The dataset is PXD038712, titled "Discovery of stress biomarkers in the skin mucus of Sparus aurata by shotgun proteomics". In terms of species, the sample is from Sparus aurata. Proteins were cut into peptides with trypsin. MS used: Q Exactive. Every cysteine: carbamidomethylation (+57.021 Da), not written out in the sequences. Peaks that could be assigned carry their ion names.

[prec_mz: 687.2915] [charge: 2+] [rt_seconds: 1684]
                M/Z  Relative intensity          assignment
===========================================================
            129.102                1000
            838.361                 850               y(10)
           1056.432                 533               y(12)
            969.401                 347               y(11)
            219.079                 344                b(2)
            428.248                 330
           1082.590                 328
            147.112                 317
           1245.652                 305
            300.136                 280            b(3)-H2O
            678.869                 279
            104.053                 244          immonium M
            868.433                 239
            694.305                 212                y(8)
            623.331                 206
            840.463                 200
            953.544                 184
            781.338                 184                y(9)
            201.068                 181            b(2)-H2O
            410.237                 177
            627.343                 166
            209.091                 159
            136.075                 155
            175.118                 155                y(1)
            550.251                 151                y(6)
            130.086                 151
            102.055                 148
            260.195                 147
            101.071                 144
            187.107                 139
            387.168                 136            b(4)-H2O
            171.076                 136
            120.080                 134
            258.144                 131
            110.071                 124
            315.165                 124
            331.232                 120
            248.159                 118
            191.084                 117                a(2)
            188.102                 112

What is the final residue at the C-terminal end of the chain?
That is arginine (R).

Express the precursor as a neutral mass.
1372.568 Da, from (m/z − 1.00728) × 2.

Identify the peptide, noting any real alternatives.
MSVSMGSGSSSGSGR
Reliability: secure, 99%
Likely interfering peptide: KYELGRPPANTK, charge 2, m/z 687.38; its peaks: 147.112 y(1), 248.159 y(2), 627.343 y(6), 840.463 y(8), 953.544 y(9), 1082.590 y(10), 1245.652 y(11)